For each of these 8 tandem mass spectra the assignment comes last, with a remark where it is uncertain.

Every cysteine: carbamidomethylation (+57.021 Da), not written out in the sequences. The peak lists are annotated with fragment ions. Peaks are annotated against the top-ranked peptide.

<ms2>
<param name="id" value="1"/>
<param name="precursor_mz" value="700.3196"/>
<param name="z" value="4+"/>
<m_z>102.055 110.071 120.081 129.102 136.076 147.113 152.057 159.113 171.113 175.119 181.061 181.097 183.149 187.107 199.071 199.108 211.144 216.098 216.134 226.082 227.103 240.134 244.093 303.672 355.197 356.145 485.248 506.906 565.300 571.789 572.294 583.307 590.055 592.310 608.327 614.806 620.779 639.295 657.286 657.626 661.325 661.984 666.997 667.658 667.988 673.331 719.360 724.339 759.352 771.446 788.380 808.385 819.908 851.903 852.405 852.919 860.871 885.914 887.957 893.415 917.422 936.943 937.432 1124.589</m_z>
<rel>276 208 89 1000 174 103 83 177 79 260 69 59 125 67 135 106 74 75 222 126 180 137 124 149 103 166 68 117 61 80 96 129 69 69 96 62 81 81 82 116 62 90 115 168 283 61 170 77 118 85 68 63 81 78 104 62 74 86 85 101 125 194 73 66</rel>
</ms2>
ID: unknown
Observed mass: 2797.249 Da

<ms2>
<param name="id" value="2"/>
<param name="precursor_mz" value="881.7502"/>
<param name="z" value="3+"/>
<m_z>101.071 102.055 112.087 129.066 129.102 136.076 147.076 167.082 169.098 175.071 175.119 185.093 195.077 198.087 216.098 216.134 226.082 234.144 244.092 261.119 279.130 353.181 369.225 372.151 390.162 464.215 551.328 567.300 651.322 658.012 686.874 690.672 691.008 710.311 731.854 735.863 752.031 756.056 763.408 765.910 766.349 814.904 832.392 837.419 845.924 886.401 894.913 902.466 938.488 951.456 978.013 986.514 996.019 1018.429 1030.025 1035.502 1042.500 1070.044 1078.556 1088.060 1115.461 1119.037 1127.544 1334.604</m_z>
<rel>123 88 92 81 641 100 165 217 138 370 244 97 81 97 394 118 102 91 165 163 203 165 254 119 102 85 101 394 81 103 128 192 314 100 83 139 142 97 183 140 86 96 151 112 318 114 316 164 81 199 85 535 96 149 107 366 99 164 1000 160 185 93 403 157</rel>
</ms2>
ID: no reliable match
Observed mass: 2642.229 Da

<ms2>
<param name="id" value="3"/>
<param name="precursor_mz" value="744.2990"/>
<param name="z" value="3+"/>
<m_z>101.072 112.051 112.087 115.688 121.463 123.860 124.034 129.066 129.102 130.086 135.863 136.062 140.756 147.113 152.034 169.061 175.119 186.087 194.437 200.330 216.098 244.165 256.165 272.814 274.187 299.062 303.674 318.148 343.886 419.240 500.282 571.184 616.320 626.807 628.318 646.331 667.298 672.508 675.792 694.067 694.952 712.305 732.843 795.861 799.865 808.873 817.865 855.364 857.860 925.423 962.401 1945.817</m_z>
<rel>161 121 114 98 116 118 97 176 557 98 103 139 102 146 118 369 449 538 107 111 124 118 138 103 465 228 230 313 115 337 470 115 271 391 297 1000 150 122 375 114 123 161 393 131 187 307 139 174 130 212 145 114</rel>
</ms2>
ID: unidentified
Observed mass: 2229.875 Da

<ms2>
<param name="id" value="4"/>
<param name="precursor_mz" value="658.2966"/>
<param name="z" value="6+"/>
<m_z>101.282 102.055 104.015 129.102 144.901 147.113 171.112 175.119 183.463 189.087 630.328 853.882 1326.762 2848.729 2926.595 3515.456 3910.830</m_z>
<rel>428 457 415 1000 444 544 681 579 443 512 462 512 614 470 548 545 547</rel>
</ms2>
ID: unassigned
Observed mass: 3943.736 Da

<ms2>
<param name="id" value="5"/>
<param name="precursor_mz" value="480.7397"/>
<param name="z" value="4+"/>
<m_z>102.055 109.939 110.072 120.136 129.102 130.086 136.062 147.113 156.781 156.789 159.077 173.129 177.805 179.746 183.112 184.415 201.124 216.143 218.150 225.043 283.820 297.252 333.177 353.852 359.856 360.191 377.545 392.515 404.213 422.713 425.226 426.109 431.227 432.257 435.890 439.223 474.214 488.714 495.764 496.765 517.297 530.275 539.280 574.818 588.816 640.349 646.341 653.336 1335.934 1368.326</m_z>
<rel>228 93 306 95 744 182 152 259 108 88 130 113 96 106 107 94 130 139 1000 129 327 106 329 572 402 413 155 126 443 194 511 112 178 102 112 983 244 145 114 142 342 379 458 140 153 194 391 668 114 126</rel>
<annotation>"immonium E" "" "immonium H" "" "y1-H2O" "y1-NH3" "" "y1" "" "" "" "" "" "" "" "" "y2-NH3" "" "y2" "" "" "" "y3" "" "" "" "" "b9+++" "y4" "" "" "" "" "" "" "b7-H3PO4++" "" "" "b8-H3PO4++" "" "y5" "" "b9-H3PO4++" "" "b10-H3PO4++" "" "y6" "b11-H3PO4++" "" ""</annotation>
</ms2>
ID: RTES(ph)RQHLSVELADAK, 0.50; RT(ph)ESRQHLSVELADAK, 0.45
Positional isomers that this scan does not fully resolve.
Observed mass: 1918.930 Da

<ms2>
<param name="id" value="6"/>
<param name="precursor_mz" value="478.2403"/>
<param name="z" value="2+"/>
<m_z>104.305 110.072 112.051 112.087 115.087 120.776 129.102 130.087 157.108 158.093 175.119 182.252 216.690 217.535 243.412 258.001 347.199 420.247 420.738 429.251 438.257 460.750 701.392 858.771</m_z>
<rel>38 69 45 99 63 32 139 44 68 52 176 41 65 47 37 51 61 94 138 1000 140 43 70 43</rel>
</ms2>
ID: unidentified
Observed mass: 954.466 Da

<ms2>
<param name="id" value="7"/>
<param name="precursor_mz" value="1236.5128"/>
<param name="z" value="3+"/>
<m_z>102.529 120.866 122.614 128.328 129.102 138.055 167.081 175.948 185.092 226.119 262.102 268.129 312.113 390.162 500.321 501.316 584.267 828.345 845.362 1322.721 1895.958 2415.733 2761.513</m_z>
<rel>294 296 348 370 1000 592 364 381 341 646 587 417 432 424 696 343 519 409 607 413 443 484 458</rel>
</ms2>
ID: unknown
Observed mass: 3706.517 Da

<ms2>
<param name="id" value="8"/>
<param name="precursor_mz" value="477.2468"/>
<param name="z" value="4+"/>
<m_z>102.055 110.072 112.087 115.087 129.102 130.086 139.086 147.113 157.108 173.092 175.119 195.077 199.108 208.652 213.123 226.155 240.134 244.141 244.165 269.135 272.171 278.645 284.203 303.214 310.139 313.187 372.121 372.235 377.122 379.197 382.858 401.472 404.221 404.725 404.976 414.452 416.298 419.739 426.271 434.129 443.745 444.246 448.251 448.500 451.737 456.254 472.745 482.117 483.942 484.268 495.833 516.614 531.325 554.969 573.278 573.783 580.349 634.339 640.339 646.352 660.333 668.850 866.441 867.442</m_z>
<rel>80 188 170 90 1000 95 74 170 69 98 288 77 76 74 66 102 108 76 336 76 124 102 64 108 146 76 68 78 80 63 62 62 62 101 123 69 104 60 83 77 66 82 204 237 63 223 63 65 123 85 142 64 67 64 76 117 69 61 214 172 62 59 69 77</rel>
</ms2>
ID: no reliable match
Observed mass: 1904.958 Da

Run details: The specimen is from Homo sapiens. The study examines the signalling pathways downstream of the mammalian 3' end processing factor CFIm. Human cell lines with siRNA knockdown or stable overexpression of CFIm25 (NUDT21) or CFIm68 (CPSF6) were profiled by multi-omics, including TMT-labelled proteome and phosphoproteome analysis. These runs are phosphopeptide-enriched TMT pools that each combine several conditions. For these measurements the instrument was Q Exactive HF.